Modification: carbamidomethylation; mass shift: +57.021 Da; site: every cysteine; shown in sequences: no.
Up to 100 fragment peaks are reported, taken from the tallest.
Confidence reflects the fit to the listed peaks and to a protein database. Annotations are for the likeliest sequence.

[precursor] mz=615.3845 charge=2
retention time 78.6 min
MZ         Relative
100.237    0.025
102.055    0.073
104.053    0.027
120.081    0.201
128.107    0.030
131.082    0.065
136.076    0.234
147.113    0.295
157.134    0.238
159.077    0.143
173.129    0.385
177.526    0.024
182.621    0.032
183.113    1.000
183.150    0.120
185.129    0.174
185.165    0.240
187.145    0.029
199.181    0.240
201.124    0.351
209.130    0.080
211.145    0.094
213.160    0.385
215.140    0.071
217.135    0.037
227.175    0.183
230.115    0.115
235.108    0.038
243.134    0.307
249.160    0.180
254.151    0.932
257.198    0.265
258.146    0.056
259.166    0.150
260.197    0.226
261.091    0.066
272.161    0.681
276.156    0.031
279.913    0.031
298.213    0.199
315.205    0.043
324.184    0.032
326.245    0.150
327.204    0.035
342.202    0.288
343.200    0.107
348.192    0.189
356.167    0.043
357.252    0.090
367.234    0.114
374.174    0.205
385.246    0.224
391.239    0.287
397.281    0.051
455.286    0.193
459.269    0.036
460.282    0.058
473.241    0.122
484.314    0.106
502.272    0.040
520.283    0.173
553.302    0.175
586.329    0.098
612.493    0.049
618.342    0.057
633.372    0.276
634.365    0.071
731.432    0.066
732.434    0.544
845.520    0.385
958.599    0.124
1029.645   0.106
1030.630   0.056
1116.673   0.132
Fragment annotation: 102.055: Imm-E | 104.053: Imm-M | 131.082: internal SA-CO | 147.113: y_1 | 157.134: internal AL-CO | 159.077: internal SA | 173.129: a_2 | 183.113: b_2-H2O | 185.129: internal AL | 185.165: internal IV-CO | 199.181: internal LI-CO | 201.124: b_2 | 213.160: internal IV | 215.140: internal LE-CO | 227.175: internal LI | 243.134: internal LE | 254.151: b_3-H2O | 260.197: y_2 | 261.091: internal EM | 272.161: b_3 | 298.213: internal ALI | 326.245: internal LIV | 342.202: internal VLE | 356.167: internal LEM-H2O | 357.252: a_4 | 367.234: b_4-H2O | 374.174: internal LEM | 385.246: b_4 | 391.239: y_3 | 397.281: internal ALIV | 455.286: internal IVLE | 473.241: internal VLEM | 502.272: y_4-H2O | 520.283: y_4 | 633.372: y_5 | 732.434: y_6 | 845.520: y_7 | 958.599: y_8 | 1029.645: y_9 | 1116.673: y_10
Peptide: ISALIVLEMLK
Assignment confidence: 99%
Competing matches: -
Molecular formula: C57H104N12O15S
Intensity explained: 77%
Cleavages seen: 10 of 10
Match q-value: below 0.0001

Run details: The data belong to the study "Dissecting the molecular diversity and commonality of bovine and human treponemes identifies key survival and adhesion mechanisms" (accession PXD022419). Sample conditions: material: cell pellet. Proteins were cut into peptides with trypsin. Mass spectrometer: Q Exactive.